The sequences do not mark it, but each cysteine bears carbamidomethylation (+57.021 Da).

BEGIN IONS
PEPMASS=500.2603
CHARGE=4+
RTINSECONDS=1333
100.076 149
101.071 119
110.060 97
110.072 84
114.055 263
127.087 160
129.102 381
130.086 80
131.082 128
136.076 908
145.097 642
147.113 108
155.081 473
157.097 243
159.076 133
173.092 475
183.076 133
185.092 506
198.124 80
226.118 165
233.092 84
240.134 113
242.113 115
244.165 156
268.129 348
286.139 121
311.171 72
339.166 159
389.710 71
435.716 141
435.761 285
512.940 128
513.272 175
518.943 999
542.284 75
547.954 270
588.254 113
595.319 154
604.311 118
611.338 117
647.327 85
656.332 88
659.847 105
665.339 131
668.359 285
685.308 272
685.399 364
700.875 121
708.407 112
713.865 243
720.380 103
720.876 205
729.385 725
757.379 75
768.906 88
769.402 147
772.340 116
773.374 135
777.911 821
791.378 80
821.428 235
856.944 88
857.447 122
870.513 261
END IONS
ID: [Acetyl]-AATASPGAGRMDGKPRTSPK (prob. 0.99)
Modified residues: acetylation on the N-terminus; Calculated monoisotopic mass: 1997.0113 Da; Intensity explained: 67%; Cleavages seen: 11 of 19; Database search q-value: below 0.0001; From protein: Mitochondrial 2-oxoglutarate/malate carrier protein (Slc25a11, Q9CR62); Position in protein: 2-21; Order taken from the database: A8-D12, G13-K14, P15-S18
Fragment ions:
m/z 114.06: b(1)
m/z 127.09: int. PG-CO
m/z 129.10: y(1)-H2O
m/z 130.09: y(1)-NH3
m/z 131.08: int. AS-CO
m/z 145.10: int. AT-CO
m/z 147.11: y(1)
m/z 155.08: int. PG
m/z 157.10: a(2)
m/z 159.08: int. AS
m/z 173.09: int. AT
m/z 185.09: b(2)
m/z 226.12: int. PGA
m/z 242.11: int. SPG
m/z 244.17: y(2)
m/z 268.13: b(3)-H2O
m/z 286.14: b(3)
m/z 339.17: b(4)-H2O
m/z 435.76: y(8)²⁺
m/z 518.94: y(15)³⁺
m/z 547.95: y(16)³⁺
m/z 685.40: y(6)
m/z 700.88: y(13)²⁺
m/z 720.38: y(14)-H2O²⁺
m/z 720.88: y(14)-NH3²⁺
m/z 729.39: y(14)²⁺
m/z 768.91: y(15)-H2O²⁺
m/z 769.40: y(15)-NH3²⁺
m/z 777.91: y(15)²⁺
m/z 821.43: y(16)²⁺
m/z 856.94: y(17)²⁺
m/z 857.45: y(17)²⁺ M+1
m/z 870.51: y(8)

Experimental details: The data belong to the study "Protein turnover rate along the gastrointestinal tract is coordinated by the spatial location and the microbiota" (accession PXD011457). The biological material was derived from Mus musculus. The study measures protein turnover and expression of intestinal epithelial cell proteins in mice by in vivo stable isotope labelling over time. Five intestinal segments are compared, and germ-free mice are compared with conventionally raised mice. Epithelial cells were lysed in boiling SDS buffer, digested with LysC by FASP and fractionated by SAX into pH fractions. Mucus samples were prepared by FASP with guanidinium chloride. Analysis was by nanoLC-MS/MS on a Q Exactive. Conditions of this sample: fraction: SAX fraction pH 11. Spectra were acquired by HCD fragmentation.